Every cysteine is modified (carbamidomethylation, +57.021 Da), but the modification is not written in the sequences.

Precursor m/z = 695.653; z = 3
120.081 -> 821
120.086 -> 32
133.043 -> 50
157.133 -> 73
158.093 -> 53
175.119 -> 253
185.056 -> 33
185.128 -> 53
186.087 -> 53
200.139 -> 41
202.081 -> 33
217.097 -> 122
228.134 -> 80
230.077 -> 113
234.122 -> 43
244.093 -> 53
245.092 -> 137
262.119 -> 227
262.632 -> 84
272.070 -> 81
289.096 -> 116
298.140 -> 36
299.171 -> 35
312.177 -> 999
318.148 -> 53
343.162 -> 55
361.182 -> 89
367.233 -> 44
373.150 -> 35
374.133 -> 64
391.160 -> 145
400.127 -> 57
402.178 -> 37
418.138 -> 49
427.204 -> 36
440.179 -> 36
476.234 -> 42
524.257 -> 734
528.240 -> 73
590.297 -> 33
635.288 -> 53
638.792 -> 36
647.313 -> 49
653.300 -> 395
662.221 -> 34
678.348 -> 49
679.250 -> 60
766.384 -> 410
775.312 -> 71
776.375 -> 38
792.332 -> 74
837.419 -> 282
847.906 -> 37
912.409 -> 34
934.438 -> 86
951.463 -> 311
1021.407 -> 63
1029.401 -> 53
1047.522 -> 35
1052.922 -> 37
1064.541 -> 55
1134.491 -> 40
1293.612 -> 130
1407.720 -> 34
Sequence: FNECQLNN[Deamidated]LNALEPDHR (confidence 80%) or FNECQLN[Deamidated]NLNALEPDHR (confidence 15%)
Localization is not certain.
Fragment ions for the first candidate: y1 at 175.119, y2 at 312.177, y3 at 427.204, y4 at 524.257, y4++ at 262.632, y5 at 653.300, y6 at 766.384, y7 at 837.419, y8 at 951.463, y8++ at 476.234, y9 at 1064.541, y10++ at 590.297, y11 at 1293.612, y11++ at 647.313, y14++ at 847.906, b2 at 262.119, b3 at 391.160, b5 at 679.250, b6 at 792.332, b8 at 1021.407, b9 at 1134.491, y1-NH3 at 158.093, y5-H2O at 635.288, y5-H2O++ at 318.148, y8-NH3 at 934.438, y9-NH3 at 1047.522, y11-NH3++ at 638.792, b2-NH3 at 245.092, b3-H2O at 373.150, b3-NH3 at 374.133, b5-NH3 at 662.221, b6-NH3 at 775.312, a2 at 234.122, internal-AL-CO at 157.133, internal-AL at 185.128, internal-NA at 186.087, internal-LN-CO at 200.139, internal-NN[Deamidated]-CO at 202.081, internal-LN at 228.134, internal-NN[Deamidated] at 230.077, internal-NE at 244.093, internal-CQ at 289.096, internal-LNA at 299.171, internal-LNN[Deamidated] at 343.162, internal-ECQ-H2O at 400.127, internal-CQL at 402.178, internal-ECQ at 418.138, immonium F at 120.081, immonium C(cam) at 133.043

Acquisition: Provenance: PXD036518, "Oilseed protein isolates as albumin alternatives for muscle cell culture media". Sample details: organism: Glycine max; material: soybean protein isolate; extract: alkaline extraction, acid precipitation, soluble at pH 7.2, ultrafiltration 3 kDa. The protease used was trypsin. Instrument: Orbitrap Exploris 480 (fragmentation by HCD).